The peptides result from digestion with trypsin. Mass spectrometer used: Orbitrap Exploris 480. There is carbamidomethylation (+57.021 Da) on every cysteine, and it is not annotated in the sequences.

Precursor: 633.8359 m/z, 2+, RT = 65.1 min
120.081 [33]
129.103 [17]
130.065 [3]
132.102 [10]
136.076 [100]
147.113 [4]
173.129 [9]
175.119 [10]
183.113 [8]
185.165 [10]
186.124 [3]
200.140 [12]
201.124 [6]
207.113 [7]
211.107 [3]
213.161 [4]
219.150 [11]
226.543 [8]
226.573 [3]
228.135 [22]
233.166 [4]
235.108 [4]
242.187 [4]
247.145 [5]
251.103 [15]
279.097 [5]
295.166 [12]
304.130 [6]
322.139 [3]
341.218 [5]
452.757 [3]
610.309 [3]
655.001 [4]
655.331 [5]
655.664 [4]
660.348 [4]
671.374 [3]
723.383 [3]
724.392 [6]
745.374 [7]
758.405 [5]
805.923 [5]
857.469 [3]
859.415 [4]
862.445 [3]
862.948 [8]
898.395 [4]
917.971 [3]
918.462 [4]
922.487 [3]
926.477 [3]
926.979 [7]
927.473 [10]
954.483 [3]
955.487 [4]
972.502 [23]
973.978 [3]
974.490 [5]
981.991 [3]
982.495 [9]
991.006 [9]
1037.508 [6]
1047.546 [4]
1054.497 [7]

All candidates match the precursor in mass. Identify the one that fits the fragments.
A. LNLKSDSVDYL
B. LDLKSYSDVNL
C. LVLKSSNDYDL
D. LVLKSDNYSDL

(A)

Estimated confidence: fairly confident
Assignments: 132.102 is y1, 136.076 is immonium Y, 200.140 is a2, 211.107 is b2-NH3, 228.135 is b2, 295.166 is y2, 341.218 is b3, 671.374 is b6, 758.405 is b7, 857.469 is b8, 954.483 is b9-H2O, 955.487 is b9-H2O 13C, 972.502 is b9